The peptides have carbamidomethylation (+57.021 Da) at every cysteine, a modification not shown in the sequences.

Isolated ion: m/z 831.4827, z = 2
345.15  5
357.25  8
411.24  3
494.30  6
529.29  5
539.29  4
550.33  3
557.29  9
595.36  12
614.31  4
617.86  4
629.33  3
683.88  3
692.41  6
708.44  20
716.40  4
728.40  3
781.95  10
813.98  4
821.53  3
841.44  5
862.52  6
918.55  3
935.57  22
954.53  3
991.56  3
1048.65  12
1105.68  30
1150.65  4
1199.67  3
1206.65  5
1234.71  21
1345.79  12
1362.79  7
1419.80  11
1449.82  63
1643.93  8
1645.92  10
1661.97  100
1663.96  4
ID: VLSQEGINILTHLPK
Match confidence: 0.99
Modifications: none | Molecular formula: C75H128N20O22 | Monoisotopic mass: 1660.9512 Da | Precursor error: -0.2 ppm | Matched intensity: 78% | Backbone bonds with an ion: 12 of 14 | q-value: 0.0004 | Measured neutral mass: 1660.951 Da | Cleavage: one end was not made by the enzyme
Matched peaks:
mz,ion
357.25,y3
494.30,y4
595.36,y5
708.44,y6
821.53,y7
935.57,y8
1048.65,y9
1105.68,y10
1234.71,y11
617.86,y11^2
1362.79,y12
1449.82,y13
781.95,y14^2
557.29,b5
614.31,b6
841.44,b8
954.53,b9
918.55,y8-17
716.40,y13-18^2
539.29,b5-18
1150.65,b11-18
1661.97,precursor

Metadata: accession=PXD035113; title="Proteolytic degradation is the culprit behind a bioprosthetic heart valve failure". Species: Homo sapiens. The protein sample was treated with trypsin for digestion. Spectra were acquired on maXis.